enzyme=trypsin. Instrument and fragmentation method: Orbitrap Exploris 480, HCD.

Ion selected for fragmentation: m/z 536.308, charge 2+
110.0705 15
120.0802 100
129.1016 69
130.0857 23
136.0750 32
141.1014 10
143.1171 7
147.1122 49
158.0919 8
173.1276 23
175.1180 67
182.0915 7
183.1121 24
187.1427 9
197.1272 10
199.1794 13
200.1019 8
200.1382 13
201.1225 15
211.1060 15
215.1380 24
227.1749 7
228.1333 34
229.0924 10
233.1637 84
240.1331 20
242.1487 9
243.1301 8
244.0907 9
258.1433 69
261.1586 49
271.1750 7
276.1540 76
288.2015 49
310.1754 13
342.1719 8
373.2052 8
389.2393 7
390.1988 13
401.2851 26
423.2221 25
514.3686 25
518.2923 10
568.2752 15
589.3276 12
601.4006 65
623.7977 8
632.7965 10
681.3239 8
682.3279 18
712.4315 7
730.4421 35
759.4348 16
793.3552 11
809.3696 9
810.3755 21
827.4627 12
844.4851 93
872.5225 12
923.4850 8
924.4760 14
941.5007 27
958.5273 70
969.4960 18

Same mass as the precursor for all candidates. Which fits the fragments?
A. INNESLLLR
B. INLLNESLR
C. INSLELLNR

Which one? A, INNESLLLR. In terms of matched b and y ions, the counts are 10 for A, 5 for B and 4 for C.

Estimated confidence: secure
What each peak is:
m/z 844.4851: y7
m/z 958.5273: y8
m/z 175.1180: y1
m/z 601.4006: y5
m/z 288.2015: y2
m/z 730.4421: y6
m/z 228.1333: b2
m/z 941.5007: y8-NH3
m/z 401.2851: y3
m/z 514.3686: y4
m/z 211.1060: b2-NH3
m/z 200.1382: a2
m/z 827.4627: y7-NH3
m/z 158.0919: y1-NH3
m/z 342.1719: b3
m/z 271.1750: y2-NH3
m/z 712.4315: y6-H2O